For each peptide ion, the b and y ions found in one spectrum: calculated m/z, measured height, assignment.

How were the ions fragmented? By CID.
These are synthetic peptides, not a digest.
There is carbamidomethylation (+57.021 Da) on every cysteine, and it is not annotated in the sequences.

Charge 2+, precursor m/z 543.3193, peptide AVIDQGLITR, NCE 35
915.526 | 41 "y8";
911.520 | 5 "b9";
810.472 | 21 "b8";
802.442 | 47 "y7";
697.388 | 16 "b7";
687.415 | 19 "y6";
584.304 | 4 "b6";
559.356 | 33 "y5";
527.282 | 20 "b5";
507.801 | 7 "y9++";
502.335 | 7 "y4";
458.267 | 100 "y8++";
401.725 | 1 "y7++";
399.224 | 11 "b4";
389.251 | 31 "y3";
344.211 | 4 "y6++";
284.197 | 12 "b3";
276.167 | 31 "y2";
175.119 | 6 "y1";
171.113 | 9 "b2"

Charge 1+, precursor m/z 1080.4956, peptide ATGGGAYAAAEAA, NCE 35
991.448 | 100 "b12";
920.411 | 55 "b11";
908.411 | 7 "y11";
851.389 | 1 "y10";
791.368 | 15 "b10";
720.331 | 10 "b9";
666.309 | 5 "y7";
649.294 | 10 "b8";
578.257 | 4 "b7";
503.246 | 4 "y6"

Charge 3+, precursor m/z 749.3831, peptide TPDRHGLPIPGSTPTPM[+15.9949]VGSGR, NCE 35
1329.691 | 7 "b13";
1259.605 | 34 "y13";
1162.552 | 7 "y12";
1105.531 | 7 "y11";
1036.515 | 7 "b21++";
1024.521 | 14 "y20++";
1018.499 | 10 "y10";
1008.004 | 3 "b20++";
987.537 | 97 "b9";
967.007 | 7 "y19++";
964.488 | 7 "b19++";
935.978 | 7 "b18++";
917.451 | 100 "y9";
888.957 | 7 "y18++";
886.443 | 10 "b17++";
874.453 | 3 "b8";
820.398 | 10 "y8";
791.917 | 7 "y16++";
777.400 | 41 "b7";
764.399 | 10 "b15++";
735.375 | 21 "y15++";
719.350 | 38 "y7";
713.875 | 38 "b14++";
686.848 | 10 "y14++";
665.349 | 38 "b13++";
664.316 | 17 "b6";
630.306 | 100 "y13++";
622.298 | 3 "y6";
614.825 | 7 "b12++";
607.295 | 7 "b5";
581.780 | 3 "y12++";
571.309 | 17 "b11++";
553.269 | 7 "y11++";
542.799 | 7 "b10++";
509.753 | 7 "y10++";
494.272 | 45 "b9++";
475.262 | 7 "y5";
470.236 | 3 "b4";
459.229 | 17 "y9++";
437.730 | 17 "b8++";
389.204 | 7 "b7++";
376.194 | 7 "y4";
360.179 | 14 "y7++";
332.662 | 3 "b6++";
314.135 | 3 "b3"

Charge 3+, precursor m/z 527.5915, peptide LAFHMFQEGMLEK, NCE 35
1112.511 | 2 "y9";
981.471 | 2 "y8";
875.423 | 4 "b7";
834.403 | 6 "y7";
747.365 | 8 "b6";
734.342 | 44 "y12++";
717.831 | 4 "b12++";
706.344 | 34 "y6";
698.823 | 100 "y11++";
653.310 | 2 "b11++";
625.289 | 4 "y10++";
600.296 | 4 "b5";
596.768 | 2 "b10++";
577.301 | 29 "y5";
556.759 | 2 "y9++";
520.280 | 4 "y4";
502.737 | 12 "b8++";
491.239 | 4 "y8++";
469.256 | 3 "b4";
438.215 | 21 "b7++";
417.705 | 5 "y7++";
389.239 | 5 "y3";
374.186 | 4 "b6++";
353.676 | 2 "y6++";
276.155 | 3 "y2";
185.128 | 7 "b2"

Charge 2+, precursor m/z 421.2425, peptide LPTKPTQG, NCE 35
728.394 | 7 "y7";
638.387 | 2 "b6";
631.341 | 25 "y6";
530.293 | 3 "y5";
440.287 | 3 "b4";
402.198 | 5 "y4";
383.727 | 8 "b7++";
364.701 | 100 "y7++";
316.174 | 2 "y6++";
312.192 | 2 "b3";
211.144 | 11 "b2";
204.098 | 1 "y2"

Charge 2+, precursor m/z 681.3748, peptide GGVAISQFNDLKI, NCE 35
1230.648 | 4 "b12";
1148.631 | 9 "y10";
1102.553 | 100 "b11";
1077.594 | 22 "y9";
989.469 | 16 "b10";
964.510 | 95 "y8";
877.478 | 17 "y7";
874.442 | 9 "b9";
760.399 | 13 "b8";
749.419 | 24 "y6";
652.864 | 2 "y12++";
624.353 | 4 "y11++";
615.828 | 17 "b12++";
613.330 | 13 "b7";
602.351 | 19 "y5";
574.819 | 9 "y10++";
539.301 | 2 "y9++";
488.308 | 12 "y4";
485.272 | 8 "b6";
482.759 | 3 "y8++";
398.240 | 35 "b5";
373.281 | 9 "y3";
285.156 | 20 "b4";
260.197 | 27 "y2";
214.119 | 4 "b3"

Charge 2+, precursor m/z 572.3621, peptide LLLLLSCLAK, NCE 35
1030.633 | 2 "y9";
997.611 | 23 "b9";
926.574 | 27 "b8";
917.549 | 100 "y8";
813.490 | 4 "b7";
804.465 | 61 "y7";
691.381 | 91 "y6";
653.460 | 17 "b6";
578.297 | 43 "y5";
566.428 | 9 "b5";
515.820 | 3 "y9++";
491.265 | 30 "y4";
459.278 | 23 "y8++";
453.344 | 68 "b4";
340.259 | 49 "b3";
331.234 | 5 "y3";
227.175 | 45 "b2";
218.150 | 8 "y2"

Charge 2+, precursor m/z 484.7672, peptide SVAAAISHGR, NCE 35
794.416 | 7 "b9";
782.427 | 37 "y8";
737.394 | 3 "b8";
711.390 | 20 "y7";
640.353 | 49 "y6";
600.335 | 5 "b7";
569.315 | 52 "y5";
513.303 | 7 "b6";
456.231 | 83 "y4";
441.251 | 25 "y9++";
400.219 | 21 "b5";
397.711 | 7 "b9++";
391.717 | 100 "y8++";
369.199 | 20 "y3";
356.198 | 26 "y7++";
329.182 | 11 "b4";
320.680 | 12 "y6++";
285.161 | 6 "y5++";
258.145 | 17 "b3";
232.140 | 10 "y2";
187.108 | 15 "b2";
175.119 | 23 "y1"

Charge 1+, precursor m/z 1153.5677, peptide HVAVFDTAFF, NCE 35
1016.509 | 1 "y9";
988.489 | 100 "b9";
917.440 | 3 "y8";
846.403 | 2 "y7";
841.420 | 58 "b8";
770.383 | 11 "b7";
669.336 | 20 "b6";
554.309 | 6 "b5";
407.240 | 6 "b4"

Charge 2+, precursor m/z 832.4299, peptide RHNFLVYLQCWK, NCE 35
1517.747 | 10 "b11";
1507.751 | 11 "y11";
1370.693 | 8 "y10";
1331.668 | 21 "b10";
1256.650 | 6 "y9";
1171.637 | 64 "b9";
1109.581 | 12 "y8";
1043.578 | 53 "b8";
996.497 | 17 "y7";
930.494 | 53 "b7";
897.429 | 58 "y6";
767.431 | 100 "b6";
759.377 | 13 "b11++";
754.379 | 10 "y11++";
734.365 | 37 "y5";
685.850 | 6 "y10++";
668.363 | 28 "b5";
666.338 | 20 "b10++";
628.828 | 4 "y9++";
621.281 | 33 "y4";
586.322 | 12 "b9++";
555.279 | 11 "b4";
522.293 | 3 "b8++";
493.223 | 32 "y3";
465.751 | 9 "b7++";
408.210 | 3 "b3";
384.219 | 2 "b6++";
333.192 | 19 "y2";
294.167 | 3 "b2"

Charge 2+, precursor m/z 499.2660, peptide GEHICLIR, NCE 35
823.413 | 8 "b7";
811.461 | 7 "y6";
710.329 | 5 "b6";
674.402 | 36 "y5";
597.245 | 3 "b5";
561.318 | 44 "y4";
470.755 | 4 "y7++";
437.214 | 9 "b4";
406.234 | 100 "y6++";
401.287 | 5 "y3";
324.130 | 19 "b3";
288.203 | 8 "y2";
187.071 | 1 "b2";
175.119 | 5 "y1"

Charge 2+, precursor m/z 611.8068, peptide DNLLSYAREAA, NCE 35
1062.521 | 12 "b9";
993.536 | 4 "y9";
933.479 | 9 "b8";
880.452 | 22 "y8";
777.378 | 5 "b7";
767.368 | 55 "y7";
706.341 | 4 "b6";
680.336 | 18 "y6";
567.283 | 100 "b10++";
554.293 | 8 "y10++";
543.277 | 10 "b5";
531.764 | 26 "b9++";
517.273 | 16 "y5";
497.272 | 2 "y9++";
467.243 | 2 "b8++";
456.245 | 21 "b4";
446.236 | 12 "y4";
343.161 | 25 "b3";
290.135 | 2 "y3";
230.077 | 11 "b2"